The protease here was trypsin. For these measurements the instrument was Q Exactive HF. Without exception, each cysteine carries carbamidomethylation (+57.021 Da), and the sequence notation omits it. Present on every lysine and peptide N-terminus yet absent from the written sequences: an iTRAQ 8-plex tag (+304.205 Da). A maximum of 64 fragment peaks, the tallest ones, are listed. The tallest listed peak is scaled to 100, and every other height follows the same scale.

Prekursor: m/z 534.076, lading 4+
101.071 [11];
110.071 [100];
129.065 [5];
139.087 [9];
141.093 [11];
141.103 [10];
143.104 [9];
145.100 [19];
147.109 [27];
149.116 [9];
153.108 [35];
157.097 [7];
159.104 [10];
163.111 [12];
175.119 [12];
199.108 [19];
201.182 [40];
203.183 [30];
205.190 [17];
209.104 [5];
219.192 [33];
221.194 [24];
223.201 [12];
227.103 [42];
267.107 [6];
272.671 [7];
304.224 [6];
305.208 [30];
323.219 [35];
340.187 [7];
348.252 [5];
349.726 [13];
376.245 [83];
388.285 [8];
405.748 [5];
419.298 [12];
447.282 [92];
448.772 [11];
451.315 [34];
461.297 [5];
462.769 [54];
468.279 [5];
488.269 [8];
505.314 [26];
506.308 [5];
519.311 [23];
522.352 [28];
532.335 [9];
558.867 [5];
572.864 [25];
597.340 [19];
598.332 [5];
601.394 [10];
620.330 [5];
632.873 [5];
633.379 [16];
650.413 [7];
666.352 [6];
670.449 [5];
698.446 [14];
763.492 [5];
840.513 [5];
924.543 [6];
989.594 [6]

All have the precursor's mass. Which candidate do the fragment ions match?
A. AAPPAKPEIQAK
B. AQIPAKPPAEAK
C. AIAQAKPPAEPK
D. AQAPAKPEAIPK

The answer is A. b and y ions matched: 8 for A, 4 for B, 2 for C and 2 for D.

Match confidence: strong
Labelled peaks: immonium Q at 101.07 | tag ion at 305.21 | a1 at 348.25 | b1 at 376.25 | b2 at 447.28 | y1 at 451.32 | y2 at 522.35 | b6(2+) at 572.86 | int. PAK at 601.39 | y3-NH3 at 633.38 | y3 at 650.41 | int. PPAK at 698.45 | y4 at 763.49 | int. PPAKPE at 924.54 | y6 at 989.59